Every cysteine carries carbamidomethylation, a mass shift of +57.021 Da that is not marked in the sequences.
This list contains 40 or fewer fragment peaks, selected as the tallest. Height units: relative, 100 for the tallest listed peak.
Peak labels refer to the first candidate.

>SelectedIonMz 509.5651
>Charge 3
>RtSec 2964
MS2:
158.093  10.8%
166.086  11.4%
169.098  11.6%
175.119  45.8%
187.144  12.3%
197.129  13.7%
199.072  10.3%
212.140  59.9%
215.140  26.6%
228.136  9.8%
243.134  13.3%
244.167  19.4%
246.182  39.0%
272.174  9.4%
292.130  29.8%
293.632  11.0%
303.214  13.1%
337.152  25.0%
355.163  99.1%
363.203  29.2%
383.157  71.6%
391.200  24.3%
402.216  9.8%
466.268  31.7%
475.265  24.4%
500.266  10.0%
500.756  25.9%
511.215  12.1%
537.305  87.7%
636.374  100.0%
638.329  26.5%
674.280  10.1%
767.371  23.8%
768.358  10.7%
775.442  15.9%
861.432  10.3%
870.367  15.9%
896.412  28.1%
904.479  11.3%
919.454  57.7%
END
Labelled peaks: 896.41 is y7, 638.33 is y5, 475.27 is y4, 767.37 is y6, 243.13 is a2, 303.21 is y2
Peptide call: (+42.01)-LDM(+15.99)NVEEYGDRK [35%]

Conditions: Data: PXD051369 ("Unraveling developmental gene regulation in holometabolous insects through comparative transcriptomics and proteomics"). Organism of origin: Bombyx mori. Proteolytic enzyme: trypsin. Fragmentation was carried out by HCD, with Orbitrap Exploris 480 as the instrument.